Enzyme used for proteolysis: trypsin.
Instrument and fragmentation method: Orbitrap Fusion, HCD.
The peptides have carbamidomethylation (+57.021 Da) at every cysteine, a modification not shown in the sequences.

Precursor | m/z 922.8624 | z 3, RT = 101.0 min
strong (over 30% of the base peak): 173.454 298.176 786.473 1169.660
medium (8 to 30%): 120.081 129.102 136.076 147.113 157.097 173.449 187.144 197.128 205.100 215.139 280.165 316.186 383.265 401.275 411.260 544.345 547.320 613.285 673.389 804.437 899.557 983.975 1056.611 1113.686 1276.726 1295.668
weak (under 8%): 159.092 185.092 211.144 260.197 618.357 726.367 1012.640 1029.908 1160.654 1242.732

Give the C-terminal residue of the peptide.
K = lysine.

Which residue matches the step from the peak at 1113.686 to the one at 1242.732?
The gap is 129.046, which matches glutamate (E), residue mass 129.043.

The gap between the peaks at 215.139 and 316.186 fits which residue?
With a residue mass of 101.048, threonine (T) matches the gap of 101.047.

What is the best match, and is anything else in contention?
* LTTLPESLGEIKELETLILEGNLLK [0.99]

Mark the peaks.
129.102 y1-H2O+ | 147.113 y1+ | 187.144 y3++ | 197.128 b2-H2O+ | 211.144 LP internal | 215.139 b2+ | 260.197 y2+ | 298.176 b3-H2O+ | 316.186 b3+ | 411.260 b4-H2O+ | 544.345 y5+ | 613.285 PESLGE internal | 673.389 y6+ | 786.473 y7+ | 899.557 y8+ | 1012.640 y9+ | 1056.611 y19++ | 1113.686 y10+ | 1160.654 y21-H2O++ | 1169.660 y21++ | 1242.732 y11+ | 1276.726 y23++